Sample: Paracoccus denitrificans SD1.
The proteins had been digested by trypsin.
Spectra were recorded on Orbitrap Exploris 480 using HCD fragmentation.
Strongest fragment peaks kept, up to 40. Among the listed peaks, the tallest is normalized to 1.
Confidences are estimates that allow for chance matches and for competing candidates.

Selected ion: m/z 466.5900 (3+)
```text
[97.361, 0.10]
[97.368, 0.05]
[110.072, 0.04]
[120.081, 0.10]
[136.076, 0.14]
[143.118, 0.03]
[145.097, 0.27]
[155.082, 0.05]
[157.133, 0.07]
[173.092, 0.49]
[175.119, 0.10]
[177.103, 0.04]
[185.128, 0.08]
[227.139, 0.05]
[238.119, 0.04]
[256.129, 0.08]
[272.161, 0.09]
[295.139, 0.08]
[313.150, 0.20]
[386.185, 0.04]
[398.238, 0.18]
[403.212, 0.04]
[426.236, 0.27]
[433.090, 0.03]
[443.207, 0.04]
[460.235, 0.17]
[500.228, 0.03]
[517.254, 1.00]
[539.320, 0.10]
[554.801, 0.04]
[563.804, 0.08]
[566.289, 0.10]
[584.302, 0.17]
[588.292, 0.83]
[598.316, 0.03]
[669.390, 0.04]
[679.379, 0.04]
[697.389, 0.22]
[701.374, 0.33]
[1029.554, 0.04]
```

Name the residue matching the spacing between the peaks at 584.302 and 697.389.
It works out to 113.087, which fits leucine or isoleucine (L/I) (residue mass 113.084).

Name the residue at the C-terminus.
Arginine, symbol R.

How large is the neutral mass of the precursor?
From (m/z − 1.00728) × 3 we get 1396.748 Da.

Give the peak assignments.
a2 145.097
b2-H2O 155.082
internal-IA-CO 157.133
b2 173.092
y1 175.119
internal-IA 185.128
internal-PGT-H2O 238.119
internal-PGT 256.129
b3 272.161
internal-PGTG 313.150
y3-NH3 386.185
a5 398.238
y3 403.212
b5 426.236
y4-NH3 443.207
y4 460.235
y5-NH3 500.228
y5 517.254
internal-PGTGII 539.320
y12-H2O 2+ 554.801
y12 2+ 563.804
b7-H2O 566.289
b7 584.302
y6 588.292
a8 669.390
b8-H2O 679.379
b8 697.389
y7 701.374
y11 1029.554

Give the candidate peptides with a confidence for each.
TAVPGTGIIAGGPMR
Certainty: near certain

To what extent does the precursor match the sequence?
By calculation the m/z is 466.5905, which means an error of -1.1 ppm.

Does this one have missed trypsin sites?
Zero.